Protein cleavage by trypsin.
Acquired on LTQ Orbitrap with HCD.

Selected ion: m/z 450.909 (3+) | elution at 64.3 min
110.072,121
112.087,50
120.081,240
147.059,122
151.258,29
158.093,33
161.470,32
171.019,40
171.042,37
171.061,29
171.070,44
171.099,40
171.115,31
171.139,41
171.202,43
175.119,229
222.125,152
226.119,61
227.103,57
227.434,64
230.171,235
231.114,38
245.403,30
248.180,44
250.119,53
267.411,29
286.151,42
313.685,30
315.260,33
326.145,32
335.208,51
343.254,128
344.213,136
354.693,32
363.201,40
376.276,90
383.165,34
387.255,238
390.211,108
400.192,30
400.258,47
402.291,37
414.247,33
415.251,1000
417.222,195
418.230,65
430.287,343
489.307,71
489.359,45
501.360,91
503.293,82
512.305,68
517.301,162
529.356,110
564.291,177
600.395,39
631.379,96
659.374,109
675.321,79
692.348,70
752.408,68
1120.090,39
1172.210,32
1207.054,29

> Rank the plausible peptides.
{"[+229.1629]-GGAPFQFGGQR": 0.99}

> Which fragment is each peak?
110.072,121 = ?
112.087,50 = imm. R-17
120.081,240 = imm. F
147.059,122 = ?
151.258,29 = ?
158.093,33 = y(1)-17
161.470,32 = ?
171.019,40 = ?
171.042,37 = ?
171.061,29 = ?
171.070,44 = ?
171.099,40 = ?
171.115,31 = ?
171.139,41 = ?
171.202,43 = ?
175.119,229 = y(1)
222.125,152 = ?
226.119,61 = internal-GAP
227.103,57 = ?
227.434,64 = ?
230.171,235 = cleaved tag
231.114,38 = ?
245.403,30 = ?
248.180,44 = ?
250.119,53 = ?
267.411,29 = ?
286.151,42 = y(2)-17
313.685,30 = ?
315.260,33 = ?
326.145,32 = ?
335.208,51 = ?
343.254,128 = ?
344.213,136 = b(2)
354.693,32 = ?
363.201,40 = ?
376.276,90 = ?
383.165,34 = ?
387.255,238 = a(3)
390.211,108 = ?
400.192,30 = y(4)-17
400.258,47 = ?
402.291,37 = ?
414.247,33 = ?
415.251,1000 = b(3)
417.222,195 = y(4)
418.230,65 = ?
430.287,343 = ?
489.307,71 = ?
489.359,45 = ?
501.360,91 = ?
503.293,82 = ?
512.305,68 = b(4)
517.301,162 = ?
529.356,110 = ?
564.291,177 = y(5)
600.395,39 = ?
631.379,96 = a(5)
659.374,109 = b(5)
675.321,79 = y(6)-17
692.348,70 = y(6)
752.408,68 = ?
1120.090,39 = ?
1172.210,32 = ?
1207.054,29 = ?

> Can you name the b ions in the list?
b2, b3, b4 and b5.

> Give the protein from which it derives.
Death-inducer obliterator 1 (DIDO1, Q9BTC0), residues 1883 to 1893.

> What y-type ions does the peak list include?
y1, y4, y5 and y6.

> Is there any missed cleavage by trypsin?
Count: 0.